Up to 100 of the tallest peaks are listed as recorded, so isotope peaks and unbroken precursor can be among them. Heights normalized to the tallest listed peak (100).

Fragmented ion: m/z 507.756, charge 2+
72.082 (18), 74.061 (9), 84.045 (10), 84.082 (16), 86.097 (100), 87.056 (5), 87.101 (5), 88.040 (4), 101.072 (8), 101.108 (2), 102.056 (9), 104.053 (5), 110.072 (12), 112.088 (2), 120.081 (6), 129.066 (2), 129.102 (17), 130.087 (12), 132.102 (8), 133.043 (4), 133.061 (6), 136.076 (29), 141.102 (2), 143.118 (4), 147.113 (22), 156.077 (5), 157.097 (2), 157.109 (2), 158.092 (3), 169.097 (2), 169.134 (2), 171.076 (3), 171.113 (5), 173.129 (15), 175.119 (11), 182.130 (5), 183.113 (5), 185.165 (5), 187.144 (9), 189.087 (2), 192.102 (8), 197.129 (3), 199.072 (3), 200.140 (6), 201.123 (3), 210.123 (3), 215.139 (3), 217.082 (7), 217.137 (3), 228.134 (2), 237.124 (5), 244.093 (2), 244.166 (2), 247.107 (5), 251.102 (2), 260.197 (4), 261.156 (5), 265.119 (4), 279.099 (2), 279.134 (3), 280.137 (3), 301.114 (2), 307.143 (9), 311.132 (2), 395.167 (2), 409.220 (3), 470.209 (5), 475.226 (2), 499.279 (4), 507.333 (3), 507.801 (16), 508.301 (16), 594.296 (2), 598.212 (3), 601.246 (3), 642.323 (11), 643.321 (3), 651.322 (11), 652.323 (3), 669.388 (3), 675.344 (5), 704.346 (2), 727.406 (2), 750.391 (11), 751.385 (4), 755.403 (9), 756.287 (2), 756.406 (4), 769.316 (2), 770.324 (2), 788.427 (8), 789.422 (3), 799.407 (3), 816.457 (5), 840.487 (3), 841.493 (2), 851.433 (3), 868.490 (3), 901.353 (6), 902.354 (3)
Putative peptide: YTVGQQYR
Est. probability: 98%
Modifications: none
Calculated mass: 1013.4930 Da
Explained intensity: 21%
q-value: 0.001
Precursor neutral mass: 1013.497 Da
Residues whose order the peaks leave open: Q5-Y7
Assigned peaks: 136.076 Imm-Y, 72.082 Imm-V, 651.322 y5, 750.391 y6, 175.119 y1, 84.045 Imm-Q-NH3, 74.061 Imm-T, 101.072 Imm-Q, 237.124 a2, 247.107 b2-H2O, 265.119 b2, 158.092 y1-NH3, 851.433 y7, 652.323 y5 isotope, 157.109 y1-H2O, 112.088 Imm-R-NH3, 594.296 y4

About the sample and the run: Protein cleavage by trypsin. Fragmentation mode: HCD.